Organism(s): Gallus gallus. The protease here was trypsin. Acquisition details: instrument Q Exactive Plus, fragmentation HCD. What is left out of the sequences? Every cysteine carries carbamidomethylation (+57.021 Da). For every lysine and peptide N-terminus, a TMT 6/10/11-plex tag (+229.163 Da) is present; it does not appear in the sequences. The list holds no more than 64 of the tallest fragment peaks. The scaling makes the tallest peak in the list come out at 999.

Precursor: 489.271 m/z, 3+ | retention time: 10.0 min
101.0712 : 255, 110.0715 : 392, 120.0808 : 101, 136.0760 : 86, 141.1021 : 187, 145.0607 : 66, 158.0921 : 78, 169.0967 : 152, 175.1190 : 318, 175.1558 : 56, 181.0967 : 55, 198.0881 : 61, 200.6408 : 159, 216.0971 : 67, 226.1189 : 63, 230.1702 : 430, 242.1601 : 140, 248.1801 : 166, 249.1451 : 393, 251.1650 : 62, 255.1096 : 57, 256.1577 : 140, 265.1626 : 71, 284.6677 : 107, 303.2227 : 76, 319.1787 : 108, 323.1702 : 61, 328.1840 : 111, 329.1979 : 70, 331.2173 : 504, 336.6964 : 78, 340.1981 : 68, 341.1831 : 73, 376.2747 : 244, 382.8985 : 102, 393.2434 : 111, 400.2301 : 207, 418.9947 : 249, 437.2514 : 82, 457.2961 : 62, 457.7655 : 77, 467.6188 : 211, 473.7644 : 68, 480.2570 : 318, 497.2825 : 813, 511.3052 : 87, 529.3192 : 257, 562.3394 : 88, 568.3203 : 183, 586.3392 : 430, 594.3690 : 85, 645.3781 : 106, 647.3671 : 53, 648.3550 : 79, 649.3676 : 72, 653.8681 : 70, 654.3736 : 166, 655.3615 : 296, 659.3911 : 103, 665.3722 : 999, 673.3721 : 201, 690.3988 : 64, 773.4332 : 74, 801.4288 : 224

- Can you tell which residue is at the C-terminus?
  Arginine (R)

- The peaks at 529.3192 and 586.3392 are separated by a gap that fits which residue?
  It works out to 57.0200, which fits glycine (G) (residue mass 57.0215).

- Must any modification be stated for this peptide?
  No modification to report.

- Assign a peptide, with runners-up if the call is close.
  {"TPTGSQPAPPQR": "99%"}

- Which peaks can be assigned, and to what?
  175.1190 [y1], 400.2301 [y3], 497.2825 [y4], 249.1451 [y4^2], 568.3203 [y5], 665.3722 [y6], 331.2173 [b1], 529.3192 [b3], 586.3392 [b4], 673.3721 [b5], 801.4288 [b6], 158.0921 [y1-NH3], 480.2570 [y4-NH3], 511.3052 [b3-H2O], 655.3615 [b5-H2O], 303.2227 [a1], 645.3781 [a5], 773.4332 [a6], 141.1021 [int(PA-CO)], 145.0607 [int(GS)], 169.0967 [int(PA)], 198.0881 [int(SQ-H2O)], 216.0971 [int(SQ)], 226.1189 [int(QP)], 323.1702 [int(PPQ)], 101.0712 [imm Q], 230.1702 [intact tag]

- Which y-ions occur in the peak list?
  y1, y3, y4, y5 and y6.

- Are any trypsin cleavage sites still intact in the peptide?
  None.